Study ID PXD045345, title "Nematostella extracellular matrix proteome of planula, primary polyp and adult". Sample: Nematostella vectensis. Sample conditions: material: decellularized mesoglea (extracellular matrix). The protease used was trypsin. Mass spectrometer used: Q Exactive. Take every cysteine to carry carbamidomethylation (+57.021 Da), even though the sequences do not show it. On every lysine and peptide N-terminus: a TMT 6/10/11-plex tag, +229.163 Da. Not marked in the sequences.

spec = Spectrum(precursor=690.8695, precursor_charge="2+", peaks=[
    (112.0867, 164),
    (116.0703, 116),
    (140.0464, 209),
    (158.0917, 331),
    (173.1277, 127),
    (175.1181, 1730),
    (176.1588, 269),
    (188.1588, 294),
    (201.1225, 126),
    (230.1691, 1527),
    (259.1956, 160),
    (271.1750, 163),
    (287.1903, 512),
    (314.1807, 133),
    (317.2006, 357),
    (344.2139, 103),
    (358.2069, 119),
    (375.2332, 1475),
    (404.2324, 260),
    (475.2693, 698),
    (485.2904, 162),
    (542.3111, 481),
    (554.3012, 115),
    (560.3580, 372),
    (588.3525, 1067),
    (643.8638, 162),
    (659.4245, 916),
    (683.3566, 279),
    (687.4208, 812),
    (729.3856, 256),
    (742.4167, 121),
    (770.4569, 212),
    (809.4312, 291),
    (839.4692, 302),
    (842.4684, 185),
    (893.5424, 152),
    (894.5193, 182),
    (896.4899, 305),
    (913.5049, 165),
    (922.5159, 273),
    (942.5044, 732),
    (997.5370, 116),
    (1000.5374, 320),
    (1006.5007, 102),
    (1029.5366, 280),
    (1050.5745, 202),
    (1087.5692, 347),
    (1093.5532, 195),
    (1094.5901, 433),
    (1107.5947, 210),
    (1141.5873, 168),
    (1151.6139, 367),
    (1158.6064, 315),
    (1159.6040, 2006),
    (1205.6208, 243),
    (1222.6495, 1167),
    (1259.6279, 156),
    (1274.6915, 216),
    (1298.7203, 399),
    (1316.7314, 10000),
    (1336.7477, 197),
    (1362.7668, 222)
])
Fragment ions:
| m/z | ion |
|---|---|
| 112.0867 | immonium R-NH3 |
| 158.0917 | y1-NH3 |
| 175.1181 | y1 |
| 230.1691 | cleaved tag |
| 271.1750 | y2-NH3 |
| 317.2006 | b1 |
| 358.2069 | y3-NH3 |
| 375.2332 | y3 |
| 404.2324 | b2 |
| 475.2693 | b3 |
| 560.3580 | a4 |
| 588.3525 | b4 |
| 659.4245 | a5 |
| 687.4208 | b5 |
| 729.3856 | y7-CH4SO |
| 770.4569 | b6-CH4SO |
| 842.4684 | y8-CH4SO |
| 913.5049 | y9-CH4SO |
| 942.5044 | b8-CH4SO |
| 1000.5374 | y10-CH4SO |
| 1006.5007 | b8 |
| 1029.5366 | b9-CH4SO |
Ranked matches:
1. SSAIVM[Oxidation]GDSIR - 99%
Modifications: oxidation on M6 | Monoisotopic mass: 1379.7282 Da | Protein's organism: Nematostella vectensis | Neutral mass: 1379.724 Da